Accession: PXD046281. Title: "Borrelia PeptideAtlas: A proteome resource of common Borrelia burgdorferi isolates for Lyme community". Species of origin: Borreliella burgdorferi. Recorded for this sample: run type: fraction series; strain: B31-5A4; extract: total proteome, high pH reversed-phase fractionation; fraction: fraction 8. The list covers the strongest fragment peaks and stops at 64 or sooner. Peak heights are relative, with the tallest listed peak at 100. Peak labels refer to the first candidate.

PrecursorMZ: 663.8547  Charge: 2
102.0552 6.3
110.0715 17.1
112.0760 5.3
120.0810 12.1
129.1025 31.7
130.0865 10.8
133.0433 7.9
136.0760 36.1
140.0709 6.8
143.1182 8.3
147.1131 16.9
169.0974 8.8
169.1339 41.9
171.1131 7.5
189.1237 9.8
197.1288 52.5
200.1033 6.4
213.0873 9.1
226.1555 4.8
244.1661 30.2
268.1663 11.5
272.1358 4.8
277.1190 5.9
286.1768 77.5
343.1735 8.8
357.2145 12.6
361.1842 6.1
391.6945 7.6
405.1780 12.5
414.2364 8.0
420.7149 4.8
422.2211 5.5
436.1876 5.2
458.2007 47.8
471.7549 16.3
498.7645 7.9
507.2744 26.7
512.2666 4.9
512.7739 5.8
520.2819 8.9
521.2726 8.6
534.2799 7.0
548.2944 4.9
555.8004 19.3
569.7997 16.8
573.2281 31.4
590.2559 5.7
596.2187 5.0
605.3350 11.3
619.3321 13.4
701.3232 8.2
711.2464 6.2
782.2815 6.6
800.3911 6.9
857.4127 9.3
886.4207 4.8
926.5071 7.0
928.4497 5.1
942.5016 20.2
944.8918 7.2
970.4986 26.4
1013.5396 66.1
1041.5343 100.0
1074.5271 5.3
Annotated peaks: 171.1131: y(2)-H2O, 189.1237: y(2), 268.1663: y(3)-H2O, 272.1358: b(2), 286.1768: y(3), 343.1735: b(3), 357.2145: y(4), 391.6945: b(7)-H2O^2+, 458.2007: b(4), 512.2666: b(10)-H2O^2+, 512.7739: b(10)-H2O^2+ 13C, 521.2726: b(10)^2+, 569.7997: b(11)^2+, 573.2281: b(5), 619.3321: b(12)^2+, 701.3232: b(6), 800.3911: b(7), 857.4127: b(8), 942.5016: a(9), 970.4986: b(9), 1013.5396: a(10), 1041.5343: b(10)
Proposed peptides:
#1 DRAN(deam)N(deam)KVGLAPVA - 0.99
Modified residues: deamidation on N4 and deamidation on N5; Monoisotopic mass: 1325.6939 Da; Observed mass: 1325.695 Da; Residues the ladder does not order: D1-R2